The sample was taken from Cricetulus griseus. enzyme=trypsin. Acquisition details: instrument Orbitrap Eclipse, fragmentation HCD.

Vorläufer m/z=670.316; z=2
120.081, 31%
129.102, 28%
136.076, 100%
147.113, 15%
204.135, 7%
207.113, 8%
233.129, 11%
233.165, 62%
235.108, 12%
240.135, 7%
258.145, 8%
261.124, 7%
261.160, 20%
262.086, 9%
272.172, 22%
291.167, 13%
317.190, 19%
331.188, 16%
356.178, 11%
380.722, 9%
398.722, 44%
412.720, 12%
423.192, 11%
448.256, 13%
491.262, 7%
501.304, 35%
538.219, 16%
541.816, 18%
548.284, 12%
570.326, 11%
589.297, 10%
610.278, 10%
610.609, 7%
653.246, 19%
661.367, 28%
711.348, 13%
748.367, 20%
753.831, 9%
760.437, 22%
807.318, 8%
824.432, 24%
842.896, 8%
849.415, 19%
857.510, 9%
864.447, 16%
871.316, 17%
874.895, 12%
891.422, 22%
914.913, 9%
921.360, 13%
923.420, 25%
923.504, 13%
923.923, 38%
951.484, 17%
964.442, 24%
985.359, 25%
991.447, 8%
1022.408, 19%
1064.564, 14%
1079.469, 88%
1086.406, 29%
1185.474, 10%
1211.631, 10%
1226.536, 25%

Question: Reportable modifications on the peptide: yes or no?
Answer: Modified: yes (carbamidomethylation on C7).

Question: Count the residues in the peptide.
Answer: 12 residues long.

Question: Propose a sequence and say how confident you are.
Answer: IFDDTSC(cam)PLSGK
Confidence: 99%
Not ruled out: none in contention

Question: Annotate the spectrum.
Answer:
  120.081 F immonium
  129.102 y1-H2O+
  147.113 y1+
  204.135 y2+
  233.165 a2+
  240.135 LSG-H2O internal
  258.145 LSG internal
  261.160 b2+
  291.167 y3+
  501.304 y5+
  748.367 y7+
  849.415 y8+
  964.442 y9+
  1079.469 y10+
  1226.536 y11+

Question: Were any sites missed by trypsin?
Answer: Missed cleavages: none.

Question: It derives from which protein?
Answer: Choline transporter-like protein (Slc44a2, A0A9J7GVS2), residues 418 to 429.

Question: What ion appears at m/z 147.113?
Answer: The peak at m/z 147.113 is the ion y1+, which here means the last residue (K), charge 1+.